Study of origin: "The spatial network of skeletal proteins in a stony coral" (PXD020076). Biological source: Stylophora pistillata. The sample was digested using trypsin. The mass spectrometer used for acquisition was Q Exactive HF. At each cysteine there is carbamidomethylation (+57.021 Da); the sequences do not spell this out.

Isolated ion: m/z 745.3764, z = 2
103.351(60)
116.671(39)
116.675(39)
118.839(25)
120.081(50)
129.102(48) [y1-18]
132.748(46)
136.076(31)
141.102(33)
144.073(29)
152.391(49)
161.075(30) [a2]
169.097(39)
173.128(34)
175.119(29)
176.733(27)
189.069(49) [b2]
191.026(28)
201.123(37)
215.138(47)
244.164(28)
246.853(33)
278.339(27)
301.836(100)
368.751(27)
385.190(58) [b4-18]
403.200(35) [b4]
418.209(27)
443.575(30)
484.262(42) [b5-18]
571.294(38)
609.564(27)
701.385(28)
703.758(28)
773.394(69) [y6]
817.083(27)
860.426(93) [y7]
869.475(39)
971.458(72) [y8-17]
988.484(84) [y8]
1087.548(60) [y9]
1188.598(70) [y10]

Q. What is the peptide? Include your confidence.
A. GMITVQSPNTQWK
Estimated confidence: 99%
Lower-ranked matches: none

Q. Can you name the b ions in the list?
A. b2 and b4.

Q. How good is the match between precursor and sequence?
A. m/z (calc) = 745.3770; error = -0.8 ppm.

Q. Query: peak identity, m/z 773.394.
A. The peak at m/z 773.394 belongs to y6, i.e. the last 6 residues (PNTQWK), charge 1+.

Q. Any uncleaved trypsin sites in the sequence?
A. None.